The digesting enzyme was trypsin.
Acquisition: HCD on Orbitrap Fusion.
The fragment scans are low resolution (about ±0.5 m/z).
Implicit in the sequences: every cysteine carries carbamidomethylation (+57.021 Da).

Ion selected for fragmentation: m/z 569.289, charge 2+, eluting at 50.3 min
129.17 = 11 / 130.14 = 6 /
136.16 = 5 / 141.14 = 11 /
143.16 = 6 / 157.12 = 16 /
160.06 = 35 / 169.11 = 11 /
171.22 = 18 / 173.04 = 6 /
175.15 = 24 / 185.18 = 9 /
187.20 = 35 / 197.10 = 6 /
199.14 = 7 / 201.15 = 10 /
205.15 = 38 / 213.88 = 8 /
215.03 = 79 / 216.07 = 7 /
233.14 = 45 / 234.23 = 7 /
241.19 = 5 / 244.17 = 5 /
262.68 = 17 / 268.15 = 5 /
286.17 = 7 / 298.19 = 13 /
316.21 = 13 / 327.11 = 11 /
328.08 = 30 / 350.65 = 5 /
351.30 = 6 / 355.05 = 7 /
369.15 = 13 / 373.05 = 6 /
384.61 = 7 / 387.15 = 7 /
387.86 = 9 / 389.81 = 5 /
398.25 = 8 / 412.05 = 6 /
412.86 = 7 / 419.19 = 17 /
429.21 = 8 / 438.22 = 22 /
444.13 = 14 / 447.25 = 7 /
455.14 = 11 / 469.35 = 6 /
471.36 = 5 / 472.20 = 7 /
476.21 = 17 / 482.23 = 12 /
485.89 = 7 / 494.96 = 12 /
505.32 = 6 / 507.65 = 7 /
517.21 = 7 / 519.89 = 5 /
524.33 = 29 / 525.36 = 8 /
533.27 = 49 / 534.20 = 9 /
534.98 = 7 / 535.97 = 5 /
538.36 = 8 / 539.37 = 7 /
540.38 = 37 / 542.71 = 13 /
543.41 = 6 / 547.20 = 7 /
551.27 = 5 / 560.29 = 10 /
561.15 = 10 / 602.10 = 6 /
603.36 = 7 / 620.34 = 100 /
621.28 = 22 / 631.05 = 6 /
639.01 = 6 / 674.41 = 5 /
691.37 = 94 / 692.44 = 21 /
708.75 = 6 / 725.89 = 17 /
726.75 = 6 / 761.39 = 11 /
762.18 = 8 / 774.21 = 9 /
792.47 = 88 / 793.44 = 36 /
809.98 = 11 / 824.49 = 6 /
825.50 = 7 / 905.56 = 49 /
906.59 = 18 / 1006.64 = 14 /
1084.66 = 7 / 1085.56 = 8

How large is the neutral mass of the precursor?
Take the m/z, subtract 1.00728, multiply what remains by 2, and you get 1136.563 Da.

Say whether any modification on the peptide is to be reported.
None to report.

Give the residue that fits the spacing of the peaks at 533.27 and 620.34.
Gap of 87.07 observed, consistent with residue mass 87.03 for serine (S).

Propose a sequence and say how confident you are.
MTLTASGGPFR
Estimated probability: 99%

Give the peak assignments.
175.15 (y(1)) | 419.19 (y(3)) | 476.21 (y(4)) | 533.27 (y(5)) | 620.34 (y(6)) | 691.37 (y(7)) | 792.47 (y(8)) | 905.56 (y(9)) | 1006.64 (y(10)) | 233.14 (b(2)) | 447.25 (b(4)) | 157.12 (y(1)-H2O) | 603.36 (y(6)-NH3) | 674.41 (y(7)-NH3) | 494.96 (y(10)-H2O++) | 215.03 (b(2)-H2O) | 429.21 (b(4)-H2O) | 205.15 (a(2)) | 560.29 (precursor-H2O++) | 534.20 (y(5) iso1) | 621.28 (y(6) iso1) | 692.44 (y(7) iso1) | 793.44 (y(8) iso1) | 906.59 (y(9) iso1)